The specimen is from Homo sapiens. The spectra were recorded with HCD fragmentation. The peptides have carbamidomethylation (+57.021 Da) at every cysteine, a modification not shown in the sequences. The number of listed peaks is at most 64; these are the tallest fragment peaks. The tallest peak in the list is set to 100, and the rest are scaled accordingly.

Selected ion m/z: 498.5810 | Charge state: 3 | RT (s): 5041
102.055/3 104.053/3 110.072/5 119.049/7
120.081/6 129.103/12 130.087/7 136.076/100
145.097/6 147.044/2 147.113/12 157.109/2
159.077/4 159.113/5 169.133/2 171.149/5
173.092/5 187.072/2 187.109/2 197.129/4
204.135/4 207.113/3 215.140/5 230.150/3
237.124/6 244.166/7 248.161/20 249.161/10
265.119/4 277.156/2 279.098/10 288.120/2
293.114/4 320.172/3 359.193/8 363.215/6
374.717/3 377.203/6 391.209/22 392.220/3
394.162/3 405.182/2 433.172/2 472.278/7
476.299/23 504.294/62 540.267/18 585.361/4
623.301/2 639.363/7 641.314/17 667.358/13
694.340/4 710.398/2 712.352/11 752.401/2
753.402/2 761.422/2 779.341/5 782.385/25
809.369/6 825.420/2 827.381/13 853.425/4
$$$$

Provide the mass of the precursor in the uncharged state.
The calculation (m/z − 1.00728) × 3 returns 1492.721 Da.

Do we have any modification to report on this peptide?
Modifications to report: none.

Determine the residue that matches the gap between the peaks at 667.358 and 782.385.
The spacing of 115.027 matches aspartate (D), whose residue mass is 115.027.

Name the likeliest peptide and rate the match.
- RYALYDATYETK | 99%

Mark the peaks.
102.055 -> imm E | 129.103 -> y1-H2O | 130.087 -> y1-NH3 | 136.076 -> imm Y | 145.097 -> int. AT-CO | 147.113 -> y1 | 159.077 -> int. DA-CO | 173.092 -> int. AT | 187.072 -> int. DA | 230.150 -> y2-H2O | 237.124 -> int. TY-CO | 248.161 -> y2 | 249.161 -> int. LY-CO | 265.119 -> int. TY | 277.156 -> int. LY | 279.098 -> int. YD | 288.120 -> int. DAT | 293.114 -> int. YE | 320.172 -> b2 | 359.193 -> y3-H2O | 363.215 -> a3 | 377.203 -> y3 | 391.209 -> b3 | 394.162 -> int. TYE | 476.299 -> a4 | 504.294 -> b4 | 540.267 -> y4 | 623.301 -> y5-H2O | 639.363 -> a5 | 641.314 -> y5 | 667.358 -> b5 | 694.340 -> y6-H2O | 712.352 -> y6 | 782.385 -> b6 | 809.369 -> y7-H2O | 827.381 -> y7 | 853.425 -> b7